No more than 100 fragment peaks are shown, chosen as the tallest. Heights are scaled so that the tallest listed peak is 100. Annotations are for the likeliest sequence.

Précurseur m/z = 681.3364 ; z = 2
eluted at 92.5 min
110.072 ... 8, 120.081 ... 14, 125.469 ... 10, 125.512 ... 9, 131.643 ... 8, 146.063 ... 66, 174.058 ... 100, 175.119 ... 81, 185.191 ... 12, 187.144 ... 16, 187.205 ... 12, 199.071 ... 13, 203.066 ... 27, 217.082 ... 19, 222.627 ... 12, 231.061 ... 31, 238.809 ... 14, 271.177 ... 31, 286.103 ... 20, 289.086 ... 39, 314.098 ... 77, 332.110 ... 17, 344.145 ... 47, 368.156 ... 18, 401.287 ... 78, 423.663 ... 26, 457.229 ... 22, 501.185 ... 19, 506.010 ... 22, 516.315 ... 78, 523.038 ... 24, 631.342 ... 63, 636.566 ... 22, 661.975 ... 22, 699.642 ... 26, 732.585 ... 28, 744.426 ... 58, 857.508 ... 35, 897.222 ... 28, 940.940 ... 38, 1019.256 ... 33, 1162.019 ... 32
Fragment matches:
174.058: b1
175.119: y1
516.315: y4
401.287: y3
314.098: int(DDT-H2O)
146.063: a1
631.342: y5
744.426: y6
344.145: int(LDD)
289.086: b2
857.508: y7
271.177: y2-NH3
231.061: int(DD)
203.066: int(DD-CO)
457.229: int(LLDD)
217.082: int(DT)
332.110: int(DDT)
199.071: int(DT-H2O)
Call: [+42.0106]-MDDTLLDDIIR
Assignment confidence: 99%
Modifications: acetylation on the N-terminus
Formula: C57H96N14O22S
Calculated monoisotopic mass: 1360.6544 Da
Backbone bonds with an ion: 8 of 10
Source protein: Serine/threonine-protein phosphatase (KIW84_070810, A0A9D4VIH4)
Position in protein: 1-11
Taxon: Pisum sativum
Measured neutral mass: 1360.658 Da
Order not fixed by the main ion series: D3-T4

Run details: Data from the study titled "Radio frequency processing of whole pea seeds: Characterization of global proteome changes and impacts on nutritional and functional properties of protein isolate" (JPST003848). The analysed material came from Lathyrus oleraceus subsp. oleraceus. The sample: material: seed protein isolate. The sample was digested using trypsin. The instrument in this experiment was Q Exactive.